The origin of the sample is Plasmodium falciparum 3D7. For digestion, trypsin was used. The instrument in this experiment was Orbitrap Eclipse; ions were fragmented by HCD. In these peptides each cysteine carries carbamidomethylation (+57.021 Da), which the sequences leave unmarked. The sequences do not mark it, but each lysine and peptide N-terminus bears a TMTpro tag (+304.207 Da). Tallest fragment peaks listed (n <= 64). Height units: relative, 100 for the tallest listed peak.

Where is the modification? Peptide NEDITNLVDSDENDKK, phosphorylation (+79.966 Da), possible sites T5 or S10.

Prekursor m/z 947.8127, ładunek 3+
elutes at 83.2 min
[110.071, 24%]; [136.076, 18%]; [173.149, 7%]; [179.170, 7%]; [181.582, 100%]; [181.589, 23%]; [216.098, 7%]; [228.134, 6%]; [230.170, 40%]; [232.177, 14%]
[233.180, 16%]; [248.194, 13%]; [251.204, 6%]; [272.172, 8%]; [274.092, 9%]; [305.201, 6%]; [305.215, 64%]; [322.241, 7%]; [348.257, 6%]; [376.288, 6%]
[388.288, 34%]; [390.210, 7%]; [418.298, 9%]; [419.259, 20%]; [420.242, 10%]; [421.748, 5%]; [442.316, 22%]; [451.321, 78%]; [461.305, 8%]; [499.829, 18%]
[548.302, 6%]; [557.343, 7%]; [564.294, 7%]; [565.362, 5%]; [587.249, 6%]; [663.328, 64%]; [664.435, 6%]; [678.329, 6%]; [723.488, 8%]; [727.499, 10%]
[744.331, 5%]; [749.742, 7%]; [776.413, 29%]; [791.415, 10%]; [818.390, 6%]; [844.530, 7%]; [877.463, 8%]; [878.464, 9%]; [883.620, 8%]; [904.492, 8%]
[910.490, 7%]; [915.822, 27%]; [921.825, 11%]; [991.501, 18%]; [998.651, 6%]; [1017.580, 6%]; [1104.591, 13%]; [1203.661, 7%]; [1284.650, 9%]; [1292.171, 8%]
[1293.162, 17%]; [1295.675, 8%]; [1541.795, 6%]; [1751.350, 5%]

For b6 at 991.501, b7 at 1104.591 and b8 at 1203.661, S10 gives a match and placement on T5 gives none. The peptide is NEDITNLVDS[+79.9663]DENDKK, with the modification on S10.

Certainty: 99%
Fragment annotation:
whole tag: 305.215
b1: 419.259
y2(2+): 442.316
y1: 451.321
y3(2+): 499.829
b2: 548.302
b3: 663.328
b4: 776.413
b5: 877.463
b5+i: 878.464
y2: 883.620
b6: 991.501
y3: 998.651
b7: 1104.591
b8: 1203.661